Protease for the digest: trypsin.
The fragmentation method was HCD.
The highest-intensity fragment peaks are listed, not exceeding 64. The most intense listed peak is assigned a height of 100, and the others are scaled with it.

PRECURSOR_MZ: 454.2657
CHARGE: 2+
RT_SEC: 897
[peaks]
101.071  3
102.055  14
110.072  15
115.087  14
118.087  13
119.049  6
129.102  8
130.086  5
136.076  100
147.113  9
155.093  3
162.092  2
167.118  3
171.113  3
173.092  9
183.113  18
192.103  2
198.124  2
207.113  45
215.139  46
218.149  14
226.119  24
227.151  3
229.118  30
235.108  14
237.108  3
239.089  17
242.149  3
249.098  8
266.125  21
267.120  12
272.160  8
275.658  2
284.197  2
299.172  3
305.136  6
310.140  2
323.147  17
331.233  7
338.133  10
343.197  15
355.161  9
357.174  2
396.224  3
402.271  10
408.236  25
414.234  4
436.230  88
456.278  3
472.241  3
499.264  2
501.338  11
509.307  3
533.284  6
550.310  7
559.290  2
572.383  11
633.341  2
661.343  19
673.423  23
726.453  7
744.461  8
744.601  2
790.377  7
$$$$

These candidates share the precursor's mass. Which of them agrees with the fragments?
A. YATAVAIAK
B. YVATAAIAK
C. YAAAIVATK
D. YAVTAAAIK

Answer: A

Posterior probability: 99%
Peaks accounted for:
129.102,y1-H2O
130.086,y1-NH3
136.076,imm(Y)
147.113,y1
207.113,a2
218.149,y2
235.108,b2
242.149,internal AVA
272.160,internal TAV
284.197,internal VAI
331.233,y3
343.197,internal ATAV
402.271,y4
501.338,y5
559.290,b6-H2O
572.383,y6
673.423,y7
726.453,y8-H2O
744.461,y8